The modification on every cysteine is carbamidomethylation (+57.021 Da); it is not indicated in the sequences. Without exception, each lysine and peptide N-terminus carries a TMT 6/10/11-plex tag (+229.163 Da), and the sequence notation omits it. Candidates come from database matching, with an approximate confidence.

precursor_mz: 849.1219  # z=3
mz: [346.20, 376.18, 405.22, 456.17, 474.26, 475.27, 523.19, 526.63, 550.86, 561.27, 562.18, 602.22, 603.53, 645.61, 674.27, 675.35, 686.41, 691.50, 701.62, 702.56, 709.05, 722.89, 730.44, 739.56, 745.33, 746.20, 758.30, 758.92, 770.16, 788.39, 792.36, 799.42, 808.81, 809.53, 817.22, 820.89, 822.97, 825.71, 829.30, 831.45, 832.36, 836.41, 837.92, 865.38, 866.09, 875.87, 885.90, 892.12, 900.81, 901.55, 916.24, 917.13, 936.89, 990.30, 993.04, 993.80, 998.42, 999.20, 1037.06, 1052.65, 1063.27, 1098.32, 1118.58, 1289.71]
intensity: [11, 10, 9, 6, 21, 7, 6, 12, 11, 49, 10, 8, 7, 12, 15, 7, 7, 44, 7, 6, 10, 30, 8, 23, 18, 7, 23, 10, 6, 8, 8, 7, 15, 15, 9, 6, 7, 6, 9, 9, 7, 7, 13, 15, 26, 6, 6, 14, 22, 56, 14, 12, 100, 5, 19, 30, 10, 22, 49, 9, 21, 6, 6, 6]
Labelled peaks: 346.20 y3 +NGR, 474.26 y4 +Q, 561.27 y5 +S, 674.27 y6 +L, 745.33 y7 +A, 730.44 b5, 1289.71 b10, 808.81 b13(2+) +LDV, 865.38 b14(2+) +L, 900.81 b15(2+) +A, 936.89 b16(2+) +A, 456.17 y4-H2O, 799.42 y8-NH3, 892.12 b15-H2O(2+), 475.27 y4 13C, 562.18 y5 13C, 675.35 y6 13C, 746.20 y7 13C
Candidate sequences:
1. EQGSVGEPLYLDVLAALSQNGR (90%)
Elemental formula: C108[13C]4H182N29[15N]O37
Calculated monoisotopic mass: 2544.3387 Da
Mass error: +2.0 ppm
Intensity explained: 35%
Backbone bonds with an ion: 9 of 21
Protein match: Pyruvate:ferredoxin oxidoreductase (PAPYR_12211, A0ABQ8U3W5)
Precursor neutral mass: 2544.344 Da

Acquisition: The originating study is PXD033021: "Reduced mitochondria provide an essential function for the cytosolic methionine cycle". Sample from Paratrimastix pyriformis. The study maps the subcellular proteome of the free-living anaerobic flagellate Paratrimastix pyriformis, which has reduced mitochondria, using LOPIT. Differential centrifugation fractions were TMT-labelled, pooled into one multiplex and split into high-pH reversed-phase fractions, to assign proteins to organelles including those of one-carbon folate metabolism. The sample: material: cells; tmt channels: differential centrifugation subcellular fractions (LOPIT). Enzyme: trypsin. Precursors were fragmented using CID; instrument: Orbitrap Fusion. Fragments were measured at unit resolution, so match them within 0.5 m/z.